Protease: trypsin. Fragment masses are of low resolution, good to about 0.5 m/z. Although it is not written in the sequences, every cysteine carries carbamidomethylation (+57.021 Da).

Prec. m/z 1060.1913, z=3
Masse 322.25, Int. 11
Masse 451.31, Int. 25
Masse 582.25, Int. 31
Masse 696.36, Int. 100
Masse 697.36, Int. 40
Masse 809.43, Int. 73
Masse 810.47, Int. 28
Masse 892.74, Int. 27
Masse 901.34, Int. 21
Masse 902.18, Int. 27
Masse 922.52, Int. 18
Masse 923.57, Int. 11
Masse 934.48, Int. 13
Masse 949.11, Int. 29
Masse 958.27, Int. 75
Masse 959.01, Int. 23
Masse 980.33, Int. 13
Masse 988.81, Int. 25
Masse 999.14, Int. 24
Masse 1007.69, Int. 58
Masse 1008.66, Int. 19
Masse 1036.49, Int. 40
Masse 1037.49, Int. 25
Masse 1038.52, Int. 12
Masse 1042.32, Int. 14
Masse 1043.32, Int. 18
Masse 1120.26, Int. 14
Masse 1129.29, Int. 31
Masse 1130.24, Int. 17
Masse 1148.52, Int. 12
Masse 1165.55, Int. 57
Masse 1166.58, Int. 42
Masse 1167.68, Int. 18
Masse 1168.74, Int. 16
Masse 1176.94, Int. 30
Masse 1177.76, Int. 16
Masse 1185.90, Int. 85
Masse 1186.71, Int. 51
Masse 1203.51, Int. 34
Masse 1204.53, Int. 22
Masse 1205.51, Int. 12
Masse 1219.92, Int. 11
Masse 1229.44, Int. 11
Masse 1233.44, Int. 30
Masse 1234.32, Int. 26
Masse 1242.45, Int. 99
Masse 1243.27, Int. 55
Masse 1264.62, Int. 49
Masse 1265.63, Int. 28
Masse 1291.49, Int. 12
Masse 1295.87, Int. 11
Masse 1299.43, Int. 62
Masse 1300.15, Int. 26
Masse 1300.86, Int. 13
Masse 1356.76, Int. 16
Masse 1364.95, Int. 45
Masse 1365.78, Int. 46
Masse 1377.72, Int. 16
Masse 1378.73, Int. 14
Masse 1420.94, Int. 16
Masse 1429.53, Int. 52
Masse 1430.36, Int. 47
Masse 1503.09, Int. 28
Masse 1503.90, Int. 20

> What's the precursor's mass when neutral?
3177.552 Da; that is (m/z − 1.00728) times 3.

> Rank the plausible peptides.
1. FGLQHFGFGPDPDVSSLLVENLLNMEFR 99%

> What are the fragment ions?
y2 322.25 | y3 451.31 | y4 582.25 | y5 696.36 | y6 809.43 | y7 922.52 | y8 1036.49 | y9 1165.55 | y10 1264.62 | y11 1377.72 | y17 2+ 988.81 | b8 934.48 | b11 1203.51 | b17 2+ 901.34 | b18 2+ 958.27 | b19 2+ 1007.69 | b21 2+ 1129.29 | b22 2+ 1185.90 | b23 2+ 1242.45 | b24 2+ 1299.43 | b25 2+ 1364.95 | b26 2+ 1429.53 | b27 2+ 1503.09 | y9-NH3 1148.52 | b21-H2O 2+ 1120.26 | y5 M+1 697.36 | y6 M+1 810.47 | y7 M+1 923.57 | y8 M+1 1037.49 | y9 M+1 1166.58 | b11 M+1 1204.53 | y10 M+1 1265.63 | y11 M+1 1378.73

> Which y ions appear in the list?
y2, y3, y4, y5, y6, y7, y8, y9, y10, y11 and y17.

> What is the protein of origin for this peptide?
Phosphoglycolate phosphatase (CGI_10000993, K1PLM9), residues 165 to 192; number of other genes with the same peptide: 1.

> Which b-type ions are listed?
b8, b11, b17, b18, b19, b21, b22, b23, b24, b25, b26 and b27.